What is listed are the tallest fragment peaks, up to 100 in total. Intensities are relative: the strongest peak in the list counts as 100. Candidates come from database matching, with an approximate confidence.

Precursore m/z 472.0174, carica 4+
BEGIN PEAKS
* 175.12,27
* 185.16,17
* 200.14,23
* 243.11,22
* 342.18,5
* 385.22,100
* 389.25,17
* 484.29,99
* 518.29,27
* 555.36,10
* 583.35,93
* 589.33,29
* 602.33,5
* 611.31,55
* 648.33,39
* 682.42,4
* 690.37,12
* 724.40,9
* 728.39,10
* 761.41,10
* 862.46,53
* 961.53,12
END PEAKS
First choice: RLDVVVNQVTISEERK
Reliability: 0.99
Calculated monoisotopic mass: 1884.0429 Da; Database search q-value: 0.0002; From protein: Periplasmic cystine-binding protein (fliY, Q88RA6); Organism: Pseudomonas putida; Precursor neutral mass: 1884.040 Da; Residues whose order the peaks leave open: R1-D3, N7-Q8, S12-K16
Explained peaks: 648.33 -> y5, 761.41 -> y6, 862.46 -> y7, 961.53 -> y8, 385.22 -> b3, 484.29 -> b4, 583.35 -> b5, 682.42 -> b6, 555.36 -> a5, 243.11 -> int NQ, 342.18 -> int VNQ
Apparently also in the isolation window: RVEPELTAELTR, charge 3, m/z 471.93; its peaks: 175.12 -> y1, 389.25 -> y3, 518.29 -> y4, 589.33 -> y5, 611.31 -> b5, 724.40 -> b6

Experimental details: organism=Pseudomonas putida KT2440. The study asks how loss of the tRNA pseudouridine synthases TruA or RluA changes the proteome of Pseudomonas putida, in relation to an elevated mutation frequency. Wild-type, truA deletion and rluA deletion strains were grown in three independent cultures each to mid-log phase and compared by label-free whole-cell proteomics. Recorded for this sample: strain: PaW85 (KT2440 isogenic); material: whole cells; genotype: rluA deletion; medium: M9 glucose + casamino acids; time: mid-log phase. The proteins underwent trypsin digestion. Recorded on LTQ Orbitrap XL.